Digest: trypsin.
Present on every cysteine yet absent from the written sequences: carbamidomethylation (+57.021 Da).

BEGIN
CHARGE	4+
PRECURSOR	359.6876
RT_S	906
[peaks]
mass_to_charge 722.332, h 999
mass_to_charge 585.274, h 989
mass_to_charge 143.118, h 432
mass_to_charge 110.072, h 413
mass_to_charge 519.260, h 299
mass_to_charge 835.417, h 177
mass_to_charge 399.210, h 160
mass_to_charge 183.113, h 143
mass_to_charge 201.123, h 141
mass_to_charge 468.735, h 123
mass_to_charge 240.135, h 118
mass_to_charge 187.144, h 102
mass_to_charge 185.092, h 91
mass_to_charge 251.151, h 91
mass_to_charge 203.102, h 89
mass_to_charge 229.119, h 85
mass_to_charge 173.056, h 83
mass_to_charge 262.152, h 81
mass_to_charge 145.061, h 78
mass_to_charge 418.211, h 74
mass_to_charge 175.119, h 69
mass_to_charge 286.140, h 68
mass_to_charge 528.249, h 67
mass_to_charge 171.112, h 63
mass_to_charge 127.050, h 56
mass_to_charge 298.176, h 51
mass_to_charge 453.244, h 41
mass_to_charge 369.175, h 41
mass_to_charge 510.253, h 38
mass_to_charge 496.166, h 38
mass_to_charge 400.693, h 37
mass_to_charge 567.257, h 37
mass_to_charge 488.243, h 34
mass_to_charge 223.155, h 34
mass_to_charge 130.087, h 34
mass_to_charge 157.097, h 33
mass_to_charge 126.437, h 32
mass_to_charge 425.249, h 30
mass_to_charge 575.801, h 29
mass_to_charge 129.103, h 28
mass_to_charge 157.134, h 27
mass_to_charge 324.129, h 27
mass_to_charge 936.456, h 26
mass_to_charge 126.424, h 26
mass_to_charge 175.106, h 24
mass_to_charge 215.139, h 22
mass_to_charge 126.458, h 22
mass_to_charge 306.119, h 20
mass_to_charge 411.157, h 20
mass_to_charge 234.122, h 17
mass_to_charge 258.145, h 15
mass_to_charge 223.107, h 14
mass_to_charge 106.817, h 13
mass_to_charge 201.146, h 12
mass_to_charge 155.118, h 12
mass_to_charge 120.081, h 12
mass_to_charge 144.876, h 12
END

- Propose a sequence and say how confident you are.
  LDGLTTLHGEHSR
Confidence: 0.99

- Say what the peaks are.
  y1 (175.119) | y2 (262.152) | y3 (399.210) | y4 (528.249) | y5 (585.274) | y6 (722.332) | y7 (835.417) | y7²⁺ (418.211) | y8 (936.456) | y8²⁺ (468.735) | y10²⁺ (575.801) | b2 (229.119) | b3 (286.140) | b10²⁺ (519.260) | y5-H2O (567.257) | a2 (201.123) | a3 (258.145) | internal GL-CO (143.118) | internal DG-CO (145.061) | internal GL (171.112) | internal DG (173.056) | internal TT-CO (175.106) | internal TT-H2O (185.092) | internal LT-CO (187.144) | internal TT (203.102) | internal LT (215.139) | internal LH-CO (223.155) | internal LH (251.151) | internal HGE-H2O (306.119) | internal HGE (324.129) | internal TTLH (453.244) | imm H (110.072)

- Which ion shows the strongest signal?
  For m/z 722.332, the assignment is y6: the last 6 residues (HGEHSR), charge 1+.

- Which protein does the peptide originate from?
  IVY1 protein (SMACR_05470, A0A8S8ZIE2), residues 243 to 255.